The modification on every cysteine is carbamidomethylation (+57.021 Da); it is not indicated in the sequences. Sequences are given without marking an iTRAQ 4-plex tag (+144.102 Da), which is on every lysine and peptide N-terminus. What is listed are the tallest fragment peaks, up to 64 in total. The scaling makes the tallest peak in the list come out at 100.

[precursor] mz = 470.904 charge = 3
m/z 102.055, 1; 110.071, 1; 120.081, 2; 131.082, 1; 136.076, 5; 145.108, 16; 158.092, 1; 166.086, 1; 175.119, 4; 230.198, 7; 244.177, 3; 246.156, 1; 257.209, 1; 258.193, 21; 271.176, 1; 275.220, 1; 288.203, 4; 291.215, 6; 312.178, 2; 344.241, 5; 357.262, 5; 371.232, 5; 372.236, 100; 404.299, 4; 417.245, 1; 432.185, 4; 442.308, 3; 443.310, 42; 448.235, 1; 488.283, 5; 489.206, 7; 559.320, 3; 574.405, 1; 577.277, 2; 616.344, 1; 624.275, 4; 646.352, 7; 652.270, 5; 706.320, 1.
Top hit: DGN[Deamidated]GYISAAELR (95%)
Modifications: deamidation on N3; Elemental formula: C57[13C]3H95N16[15N]O22; Explained intensity: 24%; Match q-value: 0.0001; Residues the ladder does not order: D1-N3
Peak assignments:
m/z 102.055, 1 [imm E]; 110.071, 1 [unknown]; 120.081, 2 [unknown]; 131.082, 1 [unknown]; 136.076, 5 [imm Y]; 145.108, 16 [tag ion]; 158.092, 1 [y1-NH3]; 166.086, 1 [unknown]; 175.119, 4 [y1]; 230.198, 7 [unknown]; 244.177, 3 [unknown]; 246.156, 1 [unknown]; 257.209, 1 [unknown]; 258.193, 21 [unknown]; 271.176, 1 [y2-NH3]; 275.220, 1 [unknown]; 288.203, 4 [y2]; 291.215, 6 [unknown]; 312.178, 2 [unknown]; 344.241, 5 [unknown]; 357.262, 5 [unknown]; 371.232, 5 [unknown]; 372.236, 100 [unknown]; 404.299, 4 [unknown]; 417.245, 1 [y3]; 432.185, 4 [b3]; 442.308, 3 [unknown]; 443.310, 42 [unknown]; 448.235, 1 [unknown]; 488.283, 5 [y4]; 489.206, 7 [b4]; 559.320, 3 [y5]; 574.405, 1 [unknown]; 577.277, 2 [unknown]; 616.344, 1 [unknown]; 624.275, 4 [a5]; 646.352, 7 [y6]; 652.270, 5 [b5]; 706.320, 1 [unknown].

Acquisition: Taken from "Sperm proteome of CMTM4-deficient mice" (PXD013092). In terms of species, the sample is from Mus musculus. Cmtm4 knockout mice made by CRISPR-Cas9 show male infertility. Sperm proteins from pooled knockout and wild-type mice were compared by iTRAQ-labelled quantitative proteomics. Experimental condition: material: sperm; itraq mix: Cmtm4 knockout and wild type. Proteins were subjected to digestion with trypsin. The instrument used was Q Exactive.